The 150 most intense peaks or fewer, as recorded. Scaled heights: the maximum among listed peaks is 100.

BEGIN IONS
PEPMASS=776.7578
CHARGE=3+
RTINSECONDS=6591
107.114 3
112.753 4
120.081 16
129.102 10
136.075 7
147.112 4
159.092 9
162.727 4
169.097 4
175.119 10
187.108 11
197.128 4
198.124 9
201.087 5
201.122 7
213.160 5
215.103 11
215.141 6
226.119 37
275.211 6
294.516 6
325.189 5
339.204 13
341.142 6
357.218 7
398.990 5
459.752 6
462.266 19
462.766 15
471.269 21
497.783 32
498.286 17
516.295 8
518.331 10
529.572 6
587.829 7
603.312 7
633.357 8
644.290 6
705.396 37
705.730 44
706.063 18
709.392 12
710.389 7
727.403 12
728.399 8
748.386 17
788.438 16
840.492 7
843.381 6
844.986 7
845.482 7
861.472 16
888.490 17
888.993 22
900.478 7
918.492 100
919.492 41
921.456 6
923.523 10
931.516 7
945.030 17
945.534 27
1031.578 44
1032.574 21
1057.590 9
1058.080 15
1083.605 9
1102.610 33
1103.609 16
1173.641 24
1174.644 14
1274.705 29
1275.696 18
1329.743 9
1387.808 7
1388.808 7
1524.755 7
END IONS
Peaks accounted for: y1 +K 147.112 | y2 +K 275.211 | y5 +ATA 518.331 | y6 +D 633.357 | y7 +D 748.386 | y8 +L 861.472 | y9 +G 918.492 | y9²⁺ 459.752 | y10 +L 1031.578 | y10²⁺ 516.295 | y11 +A 1102.610 | y12 +A 1173.641 | y13 +T 1274.705 | y14 +I 1387.808 | y16²⁺ +ST 788.438 | y17²⁺ +L 844.986 | y18²⁺ +S 888.490 | y19²⁺ +L 945.030 | y21²⁺ +PQ 1057.590 | y21³⁺ 705.396 | b2 +VD 215.103 | y1-H2O 129.102 | y4-H2O²⁺ 215.141 | y9-H2O 900.478 | a2 187.108 | internal-PQ-CO 198.124 | internal-PQ 226.119 | internal-PQL 339.204 | y21³⁺ 13C 705.730 | y21³⁺ 13C2 706.063 | y17²⁺ 13C 845.482 | y18²⁺ 13C 888.993 | y9 13C 919.492 | y19²⁺ 13C 945.534 | y10 13C 1032.574 | y11 13C 1103.609 | y12 13C 1174.644 | y14 13C 1388.808
Best match: VDPQLSLSTITAALGLDDATAKK
Probability: 99%
Lower-ranked matches: none close
Modifications: none; Chemical formula: C101H174N26O36; Calculated mass: 2327.2584 Da; Precursor error: -2.9 ppm; Matched intensity: 66%; Protein's organism: Toxoplasma gondii; Order taken from the database: V1-D2, P3-Q4, S8-T9, A19-A21

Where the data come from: The sample was sourced from Toxoplasma gondii ME49. Experimental condition: strain: ME49; extract: in-gel tryptic digest. Enzymatic digestion was performed using trypsin. Note that the instrument was Orbitrap Eclipse.